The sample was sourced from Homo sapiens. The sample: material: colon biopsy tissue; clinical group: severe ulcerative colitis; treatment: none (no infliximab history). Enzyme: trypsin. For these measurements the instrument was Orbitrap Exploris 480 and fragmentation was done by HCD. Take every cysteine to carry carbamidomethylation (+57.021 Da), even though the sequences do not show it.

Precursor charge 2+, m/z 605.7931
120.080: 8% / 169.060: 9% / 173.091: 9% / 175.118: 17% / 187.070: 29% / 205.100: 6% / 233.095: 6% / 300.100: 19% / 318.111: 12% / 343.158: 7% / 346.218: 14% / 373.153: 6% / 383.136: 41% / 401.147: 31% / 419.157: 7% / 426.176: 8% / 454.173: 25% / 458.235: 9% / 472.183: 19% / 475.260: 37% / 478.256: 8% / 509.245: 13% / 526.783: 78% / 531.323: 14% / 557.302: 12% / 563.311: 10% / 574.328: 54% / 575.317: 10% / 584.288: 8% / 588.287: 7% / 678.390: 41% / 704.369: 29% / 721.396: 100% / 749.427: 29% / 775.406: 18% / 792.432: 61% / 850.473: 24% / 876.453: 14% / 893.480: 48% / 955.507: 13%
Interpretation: EGMTAFVEK(carb)R
Probability correct: 0.90
Modified residues: carbamylation on K9; Molecular formula: C51H83N15O17S; Calculated mass: 1209.5812 Da; Mass error: -7.9 ppm; Matched intensity: 62%; Cleavages seen: 8 of 9; Source protein: Enoyl-CoA hydratase, mitochondrial (ECHS1, P30084); Position in protein: 274-283; Order taken from the database: E1-G2
Marked peaks: 120.080 = immonium F; 169.060 = b2-H2O; 173.091 = internal TA; 175.118 = y1; 187.070 = b2; 205.100 = internal MT-CO; 233.095 = internal MT; 300.100 = b3-H2O; 318.111 = b3; 346.218 = y2; 401.147 = b4-H2O; 419.157 = b4; 458.235 = y3-NH3; 472.183 = b5-H2O; 475.260 = y3; 557.302 = y4-NH3; 574.328 = y4; 704.369 = y5-NH3; 721.396 = y5; 775.406 = y6-NH3; 792.432 = y6; 876.453 = y7-NH3; 893.480 = y7